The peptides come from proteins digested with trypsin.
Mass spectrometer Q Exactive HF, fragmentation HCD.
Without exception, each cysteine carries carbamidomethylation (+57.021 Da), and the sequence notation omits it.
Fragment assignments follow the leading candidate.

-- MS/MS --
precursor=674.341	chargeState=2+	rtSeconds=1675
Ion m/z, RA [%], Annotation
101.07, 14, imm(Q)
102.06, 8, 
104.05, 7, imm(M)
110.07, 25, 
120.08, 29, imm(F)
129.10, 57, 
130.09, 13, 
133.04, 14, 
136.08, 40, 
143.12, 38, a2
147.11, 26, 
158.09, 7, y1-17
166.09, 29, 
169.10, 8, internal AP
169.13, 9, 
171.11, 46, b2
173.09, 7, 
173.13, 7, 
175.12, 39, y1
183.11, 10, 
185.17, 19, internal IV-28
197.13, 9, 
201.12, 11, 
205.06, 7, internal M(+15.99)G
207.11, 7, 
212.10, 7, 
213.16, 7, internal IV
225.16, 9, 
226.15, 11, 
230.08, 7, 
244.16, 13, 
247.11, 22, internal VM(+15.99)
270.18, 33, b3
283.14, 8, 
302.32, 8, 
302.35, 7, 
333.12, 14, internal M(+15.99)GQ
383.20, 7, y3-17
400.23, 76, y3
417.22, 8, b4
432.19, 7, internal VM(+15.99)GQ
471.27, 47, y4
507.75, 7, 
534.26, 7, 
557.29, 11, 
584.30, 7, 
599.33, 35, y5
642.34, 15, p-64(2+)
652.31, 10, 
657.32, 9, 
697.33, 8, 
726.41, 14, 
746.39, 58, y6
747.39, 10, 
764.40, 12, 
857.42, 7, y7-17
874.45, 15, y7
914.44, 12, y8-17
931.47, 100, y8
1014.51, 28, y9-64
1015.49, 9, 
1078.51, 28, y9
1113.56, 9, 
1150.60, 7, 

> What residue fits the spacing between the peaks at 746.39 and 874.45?
A residue mass of 128.06, that of glutamine (Q), matches the observed gap of 128.06.

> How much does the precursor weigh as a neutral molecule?
1346.667 Da, the result of (m/z minus 1.00728) times 2.

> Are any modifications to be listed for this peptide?
Yes, list oxidation on M4.

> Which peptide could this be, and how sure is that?
GIVM(+15.99)GQFQAPQR
Posterior probability: 0.90
Competing matches: none close

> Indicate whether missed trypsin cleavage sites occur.
None.

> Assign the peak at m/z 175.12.
For m/z 175.12, the assignment is y1: the last residue (R), charge 1+.

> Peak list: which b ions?
b2, b3 and b4.